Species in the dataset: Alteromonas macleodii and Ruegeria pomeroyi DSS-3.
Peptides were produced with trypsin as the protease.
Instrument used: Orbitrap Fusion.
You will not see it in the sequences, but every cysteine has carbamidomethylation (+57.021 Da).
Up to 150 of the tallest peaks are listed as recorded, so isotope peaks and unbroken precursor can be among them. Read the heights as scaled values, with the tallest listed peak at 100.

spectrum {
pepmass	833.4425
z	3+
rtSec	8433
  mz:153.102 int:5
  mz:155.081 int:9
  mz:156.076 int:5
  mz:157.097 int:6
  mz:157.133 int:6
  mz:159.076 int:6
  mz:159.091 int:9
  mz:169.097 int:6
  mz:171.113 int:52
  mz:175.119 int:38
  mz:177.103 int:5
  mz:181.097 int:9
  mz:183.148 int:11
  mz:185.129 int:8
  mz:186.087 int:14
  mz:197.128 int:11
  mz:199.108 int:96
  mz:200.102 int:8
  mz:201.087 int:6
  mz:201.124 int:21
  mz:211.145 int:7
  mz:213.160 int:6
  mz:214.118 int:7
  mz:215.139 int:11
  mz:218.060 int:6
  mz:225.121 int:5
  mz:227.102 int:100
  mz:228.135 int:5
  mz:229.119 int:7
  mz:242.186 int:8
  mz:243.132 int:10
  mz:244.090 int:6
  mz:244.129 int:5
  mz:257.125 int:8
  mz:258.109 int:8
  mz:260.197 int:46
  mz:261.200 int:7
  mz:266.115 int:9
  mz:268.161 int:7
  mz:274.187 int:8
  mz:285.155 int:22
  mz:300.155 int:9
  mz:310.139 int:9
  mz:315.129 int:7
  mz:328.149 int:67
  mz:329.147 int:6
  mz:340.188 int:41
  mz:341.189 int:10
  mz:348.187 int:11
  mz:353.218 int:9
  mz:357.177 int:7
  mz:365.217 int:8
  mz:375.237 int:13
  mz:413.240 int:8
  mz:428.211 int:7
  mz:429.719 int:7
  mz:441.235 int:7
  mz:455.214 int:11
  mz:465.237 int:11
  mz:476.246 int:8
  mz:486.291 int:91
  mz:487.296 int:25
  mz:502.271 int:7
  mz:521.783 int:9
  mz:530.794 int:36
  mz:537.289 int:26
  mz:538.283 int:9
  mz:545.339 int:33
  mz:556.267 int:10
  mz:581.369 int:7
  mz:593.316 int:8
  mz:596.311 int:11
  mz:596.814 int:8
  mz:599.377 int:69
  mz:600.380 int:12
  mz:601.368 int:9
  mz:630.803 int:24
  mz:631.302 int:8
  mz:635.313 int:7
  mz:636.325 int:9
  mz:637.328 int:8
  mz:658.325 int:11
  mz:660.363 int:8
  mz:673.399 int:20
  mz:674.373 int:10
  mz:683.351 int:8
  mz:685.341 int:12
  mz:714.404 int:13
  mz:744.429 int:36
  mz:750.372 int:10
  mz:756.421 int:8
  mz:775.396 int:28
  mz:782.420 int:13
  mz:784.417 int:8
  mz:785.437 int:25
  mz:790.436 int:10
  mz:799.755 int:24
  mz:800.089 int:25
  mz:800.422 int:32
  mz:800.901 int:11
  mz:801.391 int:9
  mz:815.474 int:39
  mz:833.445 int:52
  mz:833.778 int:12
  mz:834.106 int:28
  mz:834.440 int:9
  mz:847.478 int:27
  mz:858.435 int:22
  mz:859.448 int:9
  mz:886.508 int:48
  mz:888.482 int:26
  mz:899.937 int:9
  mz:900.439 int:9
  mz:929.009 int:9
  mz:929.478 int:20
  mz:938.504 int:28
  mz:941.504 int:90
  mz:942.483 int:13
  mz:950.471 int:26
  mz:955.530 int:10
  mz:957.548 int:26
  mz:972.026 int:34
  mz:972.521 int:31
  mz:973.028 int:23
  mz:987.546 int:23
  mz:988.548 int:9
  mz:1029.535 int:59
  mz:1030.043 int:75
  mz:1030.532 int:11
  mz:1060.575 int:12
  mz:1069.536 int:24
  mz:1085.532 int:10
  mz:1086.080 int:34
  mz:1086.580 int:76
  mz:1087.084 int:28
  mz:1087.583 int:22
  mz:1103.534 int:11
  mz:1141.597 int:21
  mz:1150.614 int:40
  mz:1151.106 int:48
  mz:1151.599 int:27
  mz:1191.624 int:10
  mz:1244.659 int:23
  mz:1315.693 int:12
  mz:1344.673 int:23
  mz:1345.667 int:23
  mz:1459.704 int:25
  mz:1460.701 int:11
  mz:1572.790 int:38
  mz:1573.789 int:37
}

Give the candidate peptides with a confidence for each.
TPELDSYLRPLEEGLADLPELK, very likely

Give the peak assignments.
171.113 a2, 181.097 b2-H2O, 199.108 b2, 242.186 y2-H2O, 260.197 y2, 261.200 y2 M+1, 300.155 a3, 310.139 b3-H2O, 328.149 b3, 340.188 int PEL, 341.189 int PEL M+1, 357.177 int GLAD, 413.240 a4, 441.235 b4, 455.214 int PELD, 486.291 y4, 487.296 y4 M+1, 538.283 b9^2+, 556.267 b5, 581.369 y5-H2O, 599.377 y5, 600.380 y5 M+1, 714.404 y6, 785.437 y7, 790.436 y14^2+, 799.755 y21^3+, 800.089 y21^3+ M+1, 800.422 y21^3+ M+2, 800.901 b14^2+, 938.504 y9-NH3, 950.471 b17^2+, 955.530 y9, 972.026 y17^2+, 972.521 y17^2+ M+1, 973.028 y17^2+ M+2, 1029.535 y18^2+, 1030.043 y18^2+ M+1, 1086.080 y19^2+, 1086.580 y19^2+ M+1, 1087.084 y19^2+ M+2, 1087.583 y19^2+ M+3, 1141.597 y20-H2O^2+, 1150.614 y20^2+, 1151.106 y20^2+ M+1, 1151.599 y20^2+ M+2
Another precursor seems to contribute: GCGEAGAIGSPPAVVNAVIDALQSGGK (3+), giving 218.060 b2, 348.187 y4, 476.246 y5, 660.363 y7, 775.396 y8, 888.482 y9, 987.546 y10